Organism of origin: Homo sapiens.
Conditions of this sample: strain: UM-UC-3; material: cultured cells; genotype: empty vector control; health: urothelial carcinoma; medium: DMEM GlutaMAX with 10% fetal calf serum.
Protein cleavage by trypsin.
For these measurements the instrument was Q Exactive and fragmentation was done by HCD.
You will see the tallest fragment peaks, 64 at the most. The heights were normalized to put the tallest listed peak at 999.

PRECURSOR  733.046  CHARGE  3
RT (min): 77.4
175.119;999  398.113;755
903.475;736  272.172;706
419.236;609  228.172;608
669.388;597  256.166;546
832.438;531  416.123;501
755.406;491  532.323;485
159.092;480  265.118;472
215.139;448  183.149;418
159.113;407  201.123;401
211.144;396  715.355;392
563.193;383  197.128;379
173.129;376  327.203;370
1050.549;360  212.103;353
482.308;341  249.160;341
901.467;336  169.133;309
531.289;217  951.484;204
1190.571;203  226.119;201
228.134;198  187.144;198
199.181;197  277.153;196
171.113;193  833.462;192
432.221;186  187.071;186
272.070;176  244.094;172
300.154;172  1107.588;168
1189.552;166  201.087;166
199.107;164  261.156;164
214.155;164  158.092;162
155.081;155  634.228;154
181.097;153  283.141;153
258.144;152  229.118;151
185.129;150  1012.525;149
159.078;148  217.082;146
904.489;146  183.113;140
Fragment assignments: 175.119 y1; 228.172 a2; 256.166 b2; 755.406 y7-NH3; 327.203 b3; 901.467 y8; 531.289 y5; 432.221 y4; 300.154 int. VEA; 1189.552 y10; 158.092 y1-NH3
Candidates: {"(cam)-VVAPTISSPVC(cam)QEQLVEAGR": "40%"}